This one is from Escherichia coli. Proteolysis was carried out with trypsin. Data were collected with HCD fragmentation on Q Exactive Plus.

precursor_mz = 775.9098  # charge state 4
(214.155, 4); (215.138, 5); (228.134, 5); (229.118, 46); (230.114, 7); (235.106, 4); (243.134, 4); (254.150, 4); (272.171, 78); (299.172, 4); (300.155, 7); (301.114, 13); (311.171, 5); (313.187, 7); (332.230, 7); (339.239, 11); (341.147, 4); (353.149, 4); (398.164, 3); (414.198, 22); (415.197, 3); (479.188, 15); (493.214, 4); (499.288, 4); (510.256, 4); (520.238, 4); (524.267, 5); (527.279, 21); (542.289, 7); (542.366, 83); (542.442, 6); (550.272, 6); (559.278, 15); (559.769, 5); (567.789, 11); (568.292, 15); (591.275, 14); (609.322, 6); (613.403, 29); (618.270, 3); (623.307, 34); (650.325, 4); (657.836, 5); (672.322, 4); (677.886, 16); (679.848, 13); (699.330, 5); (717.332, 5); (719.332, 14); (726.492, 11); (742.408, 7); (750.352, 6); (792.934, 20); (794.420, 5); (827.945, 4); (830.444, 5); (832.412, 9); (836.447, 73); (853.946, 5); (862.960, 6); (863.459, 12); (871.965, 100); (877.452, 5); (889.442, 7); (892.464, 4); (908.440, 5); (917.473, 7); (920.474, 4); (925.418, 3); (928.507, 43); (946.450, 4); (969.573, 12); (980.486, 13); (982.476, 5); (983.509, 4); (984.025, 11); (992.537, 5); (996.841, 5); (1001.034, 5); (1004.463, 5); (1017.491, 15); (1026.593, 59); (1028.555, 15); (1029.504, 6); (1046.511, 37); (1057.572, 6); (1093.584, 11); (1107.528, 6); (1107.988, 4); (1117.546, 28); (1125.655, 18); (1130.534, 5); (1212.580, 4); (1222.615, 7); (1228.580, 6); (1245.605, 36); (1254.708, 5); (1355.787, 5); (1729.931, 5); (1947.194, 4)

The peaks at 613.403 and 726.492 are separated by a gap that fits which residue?
The gap comes to 113.089. The residue that fits is leucine or isoleucine (L/I), residue mass 113.084.

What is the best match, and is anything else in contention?
1) LDANLKDFEAQLASTETQVGNELAPLKGK [firm, 99%]

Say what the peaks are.
int EL-CO (215.138), int NL (228.134), b2 (229.118), int TQ (230.114), int EL (243.134), int ANL (299.172), b3 (300.155), int DAN (301.114), int AQL (313.187), y3 (332.230), int PLK (339.239), b4 (414.198), a5 (499.288), b5-NH3 (510.256), int KDFE (520.238), b5 (527.279), y5 (542.366), b10-H2O^2 (550.272), b10^2 (559.278), y6 (613.403), b11^2 (623.307), y13^2 (677.886), b12^2 (679.848), y7 (726.492), y14^2 (742.408), y15^2 (792.934), y16^2 (836.447), y17-H2O^2 (862.960), y17-NH3^2 (863.459), y17^2 (871.965), b8 (917.473), y18^2 (928.507), y9 (969.573), y19-NH3^2 (984.025), y19^2 (992.537), y10 (1026.593), b9 (1046.511), b10 (1117.546), y11 (1125.655), b11-NH3 (1228.580), b11 (1245.605)

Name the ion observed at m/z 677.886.
m/z 677.886, ion y13^2, the last 13 residues (TQVGNELAPLKGK), charge 2+.